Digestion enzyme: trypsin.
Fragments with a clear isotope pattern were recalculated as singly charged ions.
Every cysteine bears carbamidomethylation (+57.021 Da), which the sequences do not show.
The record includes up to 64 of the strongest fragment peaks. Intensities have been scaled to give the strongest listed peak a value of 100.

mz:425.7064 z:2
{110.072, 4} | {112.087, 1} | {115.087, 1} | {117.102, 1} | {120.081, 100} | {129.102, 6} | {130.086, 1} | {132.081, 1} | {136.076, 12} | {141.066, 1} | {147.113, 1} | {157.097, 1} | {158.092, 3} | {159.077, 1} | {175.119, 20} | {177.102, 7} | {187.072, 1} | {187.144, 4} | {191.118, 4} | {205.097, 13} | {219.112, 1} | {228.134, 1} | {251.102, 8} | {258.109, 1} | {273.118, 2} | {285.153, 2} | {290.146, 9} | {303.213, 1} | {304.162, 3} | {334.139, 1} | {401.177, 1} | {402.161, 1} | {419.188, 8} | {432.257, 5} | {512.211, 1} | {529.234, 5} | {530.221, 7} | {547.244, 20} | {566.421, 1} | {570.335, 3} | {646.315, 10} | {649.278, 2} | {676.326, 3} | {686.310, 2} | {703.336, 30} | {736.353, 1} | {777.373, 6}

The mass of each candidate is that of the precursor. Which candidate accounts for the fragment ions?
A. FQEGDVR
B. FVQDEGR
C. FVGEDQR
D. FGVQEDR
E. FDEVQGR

D, i.e. FGVQEDR.

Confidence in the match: 0.99
Matched peaks:
112.09 Imm-R-NH3
120.08 Imm-F
129.10 internal-GV-CO
157.10 internal-GV
158.09 y1-NH3+
175.12 y1+
177.10 a2+
205.10 b2+
228.13 internal-VQ
258.11 internal-QE
273.12 y2-NH3+
285.15 internal-GVQ
290.15 y2+
304.16 b3+
401.18 y3-H2O+
402.16 y3-NH3+
419.19 y3+
529.23 y4-H2O+
530.22 y4-NH3+
547.24 y4+
646.32 y5+
686.31 y6-NH3+
703.34 y6+